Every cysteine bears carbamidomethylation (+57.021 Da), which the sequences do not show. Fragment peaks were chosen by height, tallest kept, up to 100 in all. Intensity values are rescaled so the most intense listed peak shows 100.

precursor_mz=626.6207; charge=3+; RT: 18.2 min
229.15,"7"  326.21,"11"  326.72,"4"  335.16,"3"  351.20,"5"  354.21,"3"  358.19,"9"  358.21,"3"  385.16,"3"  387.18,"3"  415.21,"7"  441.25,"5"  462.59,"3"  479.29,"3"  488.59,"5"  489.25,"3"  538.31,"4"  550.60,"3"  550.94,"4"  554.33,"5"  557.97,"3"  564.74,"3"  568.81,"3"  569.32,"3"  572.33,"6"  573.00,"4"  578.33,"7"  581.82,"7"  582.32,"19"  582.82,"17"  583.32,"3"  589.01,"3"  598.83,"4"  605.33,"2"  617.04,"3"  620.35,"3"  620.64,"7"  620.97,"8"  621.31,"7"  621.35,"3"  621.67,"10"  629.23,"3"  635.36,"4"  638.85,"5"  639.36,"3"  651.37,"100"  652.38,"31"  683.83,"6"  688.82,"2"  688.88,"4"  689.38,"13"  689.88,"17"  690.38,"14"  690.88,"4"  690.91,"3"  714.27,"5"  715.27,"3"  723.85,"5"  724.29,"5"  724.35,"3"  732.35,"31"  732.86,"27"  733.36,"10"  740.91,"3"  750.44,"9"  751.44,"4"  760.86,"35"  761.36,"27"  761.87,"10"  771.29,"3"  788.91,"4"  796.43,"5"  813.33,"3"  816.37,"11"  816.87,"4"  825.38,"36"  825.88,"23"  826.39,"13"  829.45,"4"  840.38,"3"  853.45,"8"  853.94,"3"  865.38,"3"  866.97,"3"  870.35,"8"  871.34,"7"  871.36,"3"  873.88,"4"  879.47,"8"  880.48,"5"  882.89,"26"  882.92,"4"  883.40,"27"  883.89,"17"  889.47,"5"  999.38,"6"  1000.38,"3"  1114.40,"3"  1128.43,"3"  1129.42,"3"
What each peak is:
229.15 → b2
326.21 → y5++
358.19 → b3
415.21 → b4
441.25 → y3
554.33 → y4
651.37 → y5
652.38 → y5 13C
732.35 → y12++
750.44 → y6
751.44 → y6 13C
760.86 → y13++
816.37 → y14-H2O++
825.38 → y14++
879.47 → y7
880.48 → y7 13C
882.89 → y15++
999.38 → b9
1000.38 → b9 13C
1128.43 → b10
Best hit: LDEGPDDEQEVPLREH, confident
Formula: C78H120N22O32
Theoretical neutral mass: 1876.8439 Da
Termini: one end was not made by the enzyme
Order not shown by the fragments: P5-Q9, R14-H16

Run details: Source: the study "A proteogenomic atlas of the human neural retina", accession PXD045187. The material is from Homo sapiens. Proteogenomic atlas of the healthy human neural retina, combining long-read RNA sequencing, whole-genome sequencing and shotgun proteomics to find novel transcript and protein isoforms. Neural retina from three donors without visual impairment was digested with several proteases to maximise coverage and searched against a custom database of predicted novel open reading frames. Sample conditions: material: neural retina; clinical group: healthy (no visual impairment). Enzyme: chymotrypsin. Data were collected on timsTOF Pro 2. Low-resolution MS/MS; allow 0.5 m/z on fragment masses.